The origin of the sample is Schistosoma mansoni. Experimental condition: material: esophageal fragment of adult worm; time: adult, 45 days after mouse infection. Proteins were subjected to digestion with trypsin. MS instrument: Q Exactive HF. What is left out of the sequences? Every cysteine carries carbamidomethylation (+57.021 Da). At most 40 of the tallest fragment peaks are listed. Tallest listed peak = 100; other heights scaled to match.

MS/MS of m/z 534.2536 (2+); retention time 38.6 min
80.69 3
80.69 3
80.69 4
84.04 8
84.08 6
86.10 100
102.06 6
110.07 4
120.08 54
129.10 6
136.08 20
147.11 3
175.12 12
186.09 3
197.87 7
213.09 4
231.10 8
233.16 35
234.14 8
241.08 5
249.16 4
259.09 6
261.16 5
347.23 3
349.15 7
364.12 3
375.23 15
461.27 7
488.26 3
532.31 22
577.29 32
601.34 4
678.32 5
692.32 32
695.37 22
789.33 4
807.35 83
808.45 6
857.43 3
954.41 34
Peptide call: LFDDSDTVR
Certainty: 99%
PTMs: none; Chemical formula: C45H70N12O18; Precursor error: -0.4 ppm; Intensity explained: 68%; Source protein: Spectrin beta chain (A0A3Q0KNV9); Taxon: Schistosoma mansoni; Precursor neutral mass: 1066.493 Da
Peaks accounted for:
- y(1), 175.12
- y(3), 375.23
- y(5), 577.29
- y(6), 692.32
- y(7), 807.35
- y(8), 954.41
- b(2), 261.16
- y(7)-H2O, 789.33
- a(2), 233.16
- immonium L/I, 86.10
- immonium F, 120.08
Looks chimeric with: EELYANLSK, charge 2, m/z 533.77; its peaks: y(1) 147.11, y(2) 234.14, b(2) 259.09, y(3) 347.23, y(4) 461.27, y(5) 532.31, y(6) 695.37, y(7) 808.45